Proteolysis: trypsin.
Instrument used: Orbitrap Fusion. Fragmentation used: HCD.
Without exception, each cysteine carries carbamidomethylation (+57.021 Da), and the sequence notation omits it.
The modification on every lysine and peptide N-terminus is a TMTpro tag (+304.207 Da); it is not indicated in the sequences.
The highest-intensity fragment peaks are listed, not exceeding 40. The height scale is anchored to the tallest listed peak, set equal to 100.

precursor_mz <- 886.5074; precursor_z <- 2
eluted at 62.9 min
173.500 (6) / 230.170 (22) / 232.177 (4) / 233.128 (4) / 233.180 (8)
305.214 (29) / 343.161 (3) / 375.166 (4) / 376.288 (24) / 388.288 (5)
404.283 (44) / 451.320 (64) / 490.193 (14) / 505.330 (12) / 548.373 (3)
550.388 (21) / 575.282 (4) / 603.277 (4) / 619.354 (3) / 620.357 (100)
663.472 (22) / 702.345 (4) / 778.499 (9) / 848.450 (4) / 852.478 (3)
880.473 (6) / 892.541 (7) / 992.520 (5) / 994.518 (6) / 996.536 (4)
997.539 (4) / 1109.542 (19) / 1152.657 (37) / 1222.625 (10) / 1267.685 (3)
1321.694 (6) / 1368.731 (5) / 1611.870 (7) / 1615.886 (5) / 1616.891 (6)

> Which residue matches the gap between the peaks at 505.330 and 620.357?
Delta = 115.027; match: aspartate (D) (residue mass 115.027).

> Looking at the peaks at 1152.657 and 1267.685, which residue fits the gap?
The separation is 115.028, consistent with aspartate (D) at residue mass 115.027.

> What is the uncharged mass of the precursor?
1771.000 Da, which is the difference m/z − 1.00728 multiplied by 2.

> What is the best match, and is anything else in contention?
VTDPYNDLVK
Match confidence: very strong, 99%

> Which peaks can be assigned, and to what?
451.320 (y1 +K), 550.388 (y2 +V), 663.472 (y3 +L), 778.499 (y4 +D), 892.541 (y5 +N), 1152.657 (y7 +PY), 1267.685 (y8 +D), 1368.731 (y9 +T), 404.283 (b1 +V), 505.330 (b2 +T), 620.357 (b3 +D), 880.473 (b5 +PY), 994.518 (b6 +N), 1109.542 (b7 +D), 1222.625 (b8 +L), 1321.694 (b9 +V), 376.288 (a1), 852.478 (a5), 343.161 (internal-NDL), 375.166 (internal-PYN), 490.193 (internal-DPYN), 603.277 (internal-PYNDL), 702.345 (internal-PYNDLV), 305.214 (tag ion)

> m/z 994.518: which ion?
The peak at m/z 994.518 comes from b6, that is, the first 6 residues (VTDPYN), charge 1+.

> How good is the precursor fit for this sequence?
The m/z calculates to 886.5079, so the error is -0.6 ppm.

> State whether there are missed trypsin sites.
No.